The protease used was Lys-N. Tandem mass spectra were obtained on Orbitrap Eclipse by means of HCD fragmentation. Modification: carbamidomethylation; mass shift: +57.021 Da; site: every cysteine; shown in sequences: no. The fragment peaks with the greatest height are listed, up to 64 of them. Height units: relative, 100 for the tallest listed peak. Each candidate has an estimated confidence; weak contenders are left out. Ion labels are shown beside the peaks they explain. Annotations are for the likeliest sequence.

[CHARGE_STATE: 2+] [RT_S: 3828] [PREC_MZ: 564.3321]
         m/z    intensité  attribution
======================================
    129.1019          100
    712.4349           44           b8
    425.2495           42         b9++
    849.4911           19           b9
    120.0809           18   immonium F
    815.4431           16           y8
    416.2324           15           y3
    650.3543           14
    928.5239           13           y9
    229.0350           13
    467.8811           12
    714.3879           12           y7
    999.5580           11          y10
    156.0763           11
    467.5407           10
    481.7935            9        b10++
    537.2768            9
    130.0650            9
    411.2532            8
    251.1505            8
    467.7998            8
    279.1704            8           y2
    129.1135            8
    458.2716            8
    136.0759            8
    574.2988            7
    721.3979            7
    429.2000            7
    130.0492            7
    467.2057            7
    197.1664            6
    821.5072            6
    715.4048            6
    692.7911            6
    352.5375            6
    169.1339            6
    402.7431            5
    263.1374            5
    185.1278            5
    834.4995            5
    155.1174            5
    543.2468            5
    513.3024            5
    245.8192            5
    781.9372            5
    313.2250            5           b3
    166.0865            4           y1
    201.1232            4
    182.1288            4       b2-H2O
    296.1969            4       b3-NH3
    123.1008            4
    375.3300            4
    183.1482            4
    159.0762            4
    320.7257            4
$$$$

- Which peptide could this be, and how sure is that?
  {"KALTGGIAHLF": "99%"}

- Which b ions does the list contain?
  b3, b8, b9 and b10.

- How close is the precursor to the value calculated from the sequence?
  Theory gives m/z 564.3322; the error is then -0.2 ppm.

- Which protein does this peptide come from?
  Dihydrolipoyl dehydrogenase, mitochondrial (DLD, P09622), residues 132 to 142.